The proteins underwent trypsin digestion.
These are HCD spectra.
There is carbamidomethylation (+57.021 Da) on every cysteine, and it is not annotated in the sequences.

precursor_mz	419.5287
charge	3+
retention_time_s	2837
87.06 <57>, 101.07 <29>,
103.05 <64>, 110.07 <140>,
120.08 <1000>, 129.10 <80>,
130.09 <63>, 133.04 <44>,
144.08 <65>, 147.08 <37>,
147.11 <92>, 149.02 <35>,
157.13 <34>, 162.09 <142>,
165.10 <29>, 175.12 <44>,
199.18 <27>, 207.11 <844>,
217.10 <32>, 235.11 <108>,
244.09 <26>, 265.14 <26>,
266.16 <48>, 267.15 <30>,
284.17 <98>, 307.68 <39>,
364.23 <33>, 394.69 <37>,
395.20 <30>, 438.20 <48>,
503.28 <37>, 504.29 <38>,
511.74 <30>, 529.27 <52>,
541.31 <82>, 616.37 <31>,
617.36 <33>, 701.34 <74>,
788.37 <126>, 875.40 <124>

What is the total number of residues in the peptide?
11 residues long.

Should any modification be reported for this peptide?
Nope.

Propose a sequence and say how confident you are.
SFFSSCGSLHK
Posterior probability: 0.99

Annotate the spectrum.
immonium F = 120.08, a(2) = 207.11, immonium H = 110.07, y(7) = 788.37, y(8) = 875.40, b(2) = 235.11, y(2) = 284.17, y(1) = 147.11, y(5) = 541.31, y(1)-H2O = 129.10, y(6) = 701.34, y(1)-NH3 = 130.09, y(2)-H2O = 266.16, y(8)(2+) = 438.20, immonium C(cam) = 133.04, y(7)(2+) = 394.69, b(2)-H2O = 217.10, y(2)-NH3 = 267.15, y(9)(2+) = 511.74

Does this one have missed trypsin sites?
No.

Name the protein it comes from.
Son of sevenless homolog 2 (SOS2, Q07890), residues 1128 to 1138.

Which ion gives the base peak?
The signal at m/z 120.08 is annotated immonium F: the immonium ion of phenylalanine.